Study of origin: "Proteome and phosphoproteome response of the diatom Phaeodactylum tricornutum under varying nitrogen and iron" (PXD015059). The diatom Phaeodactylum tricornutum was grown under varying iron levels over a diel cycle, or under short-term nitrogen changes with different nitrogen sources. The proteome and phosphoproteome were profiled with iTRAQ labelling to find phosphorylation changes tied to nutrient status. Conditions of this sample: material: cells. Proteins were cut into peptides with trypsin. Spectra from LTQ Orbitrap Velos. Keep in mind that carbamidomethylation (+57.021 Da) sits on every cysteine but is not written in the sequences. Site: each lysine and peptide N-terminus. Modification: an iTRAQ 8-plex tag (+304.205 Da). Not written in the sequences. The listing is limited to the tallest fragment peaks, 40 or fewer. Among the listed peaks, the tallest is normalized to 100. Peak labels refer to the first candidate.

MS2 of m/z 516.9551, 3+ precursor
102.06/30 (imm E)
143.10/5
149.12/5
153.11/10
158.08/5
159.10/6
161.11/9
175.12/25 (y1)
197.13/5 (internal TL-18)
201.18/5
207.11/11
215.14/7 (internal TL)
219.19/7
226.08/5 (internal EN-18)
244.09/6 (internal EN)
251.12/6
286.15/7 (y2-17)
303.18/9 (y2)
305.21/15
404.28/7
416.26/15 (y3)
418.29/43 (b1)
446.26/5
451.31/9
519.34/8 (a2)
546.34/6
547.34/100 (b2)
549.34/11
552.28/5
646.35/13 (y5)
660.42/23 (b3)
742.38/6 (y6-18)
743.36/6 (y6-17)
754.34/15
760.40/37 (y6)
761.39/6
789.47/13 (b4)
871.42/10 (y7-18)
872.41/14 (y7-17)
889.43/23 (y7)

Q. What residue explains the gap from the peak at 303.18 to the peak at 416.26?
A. Spacing 113.08 -> leucine or isoleucine (L/I), residue mass 113.08.

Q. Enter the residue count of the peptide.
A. It contains 10 residues.

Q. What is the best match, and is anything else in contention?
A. {"LEIENETLQR": "almost certain, 99%"}

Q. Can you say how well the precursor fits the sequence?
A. Taking 516.9560 as the calculated m/z, the error equals -1.8 ppm.

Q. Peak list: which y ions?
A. y1, y2, y3, y5, y6 and y7.

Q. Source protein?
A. Calponin-homology (CH) domain-containing protein (PHATRDRAFT_45285, B7FX51), residues 436 to 445.

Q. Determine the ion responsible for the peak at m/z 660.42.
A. The ion observed at m/z 660.42 is b3. It represents the first 3 residues (LEI), charge 1+.